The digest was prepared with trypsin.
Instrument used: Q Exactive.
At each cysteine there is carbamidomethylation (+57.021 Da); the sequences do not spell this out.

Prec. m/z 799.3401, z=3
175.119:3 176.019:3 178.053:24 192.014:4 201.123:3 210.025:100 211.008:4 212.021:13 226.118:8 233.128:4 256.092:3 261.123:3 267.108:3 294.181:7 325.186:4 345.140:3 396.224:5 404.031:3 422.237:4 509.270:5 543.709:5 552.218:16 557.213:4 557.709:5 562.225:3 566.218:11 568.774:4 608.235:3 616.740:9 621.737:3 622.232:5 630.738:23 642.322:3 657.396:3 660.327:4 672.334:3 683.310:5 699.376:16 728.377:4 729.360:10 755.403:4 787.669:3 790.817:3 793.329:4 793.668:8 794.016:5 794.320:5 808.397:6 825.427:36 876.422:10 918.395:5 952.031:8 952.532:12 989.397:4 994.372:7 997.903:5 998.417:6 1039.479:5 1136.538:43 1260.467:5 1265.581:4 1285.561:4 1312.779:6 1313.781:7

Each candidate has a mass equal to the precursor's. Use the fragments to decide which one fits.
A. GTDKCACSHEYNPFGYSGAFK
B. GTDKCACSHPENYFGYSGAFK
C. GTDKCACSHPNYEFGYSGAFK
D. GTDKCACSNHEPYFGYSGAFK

D - GTDKCACSNHEPYFGYSGAFK. Matches (b and y ions) = 8 for A, 9 for B, 8 for C and 16 for D.

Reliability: almost certain, 99%
Peak annotations: 256.092 = b3-H2O, 294.181 = y2, 422.237 = y4, 509.270 = y5, 557.213 = b10-H2O²⁺, 557.709 = b10-NH3²⁺, 562.225 = b5, 566.218 = b10²⁺, 568.774 = y10²⁺, 621.737 = b11-H2O²⁺, 622.232 = b11-NH3²⁺, 630.738 = b11²⁺, 672.334 = y6, 729.360 = y7, 793.329 = parent-H2O³⁺, 793.668 = parent-NH3³⁺, 876.422 = y8, 989.397 = y17-NH3²⁺, 994.372 = b9, 997.903 = y17²⁺, 1039.479 = y9, 1136.538 = y10, 1260.467 = b11, 1265.581 = y11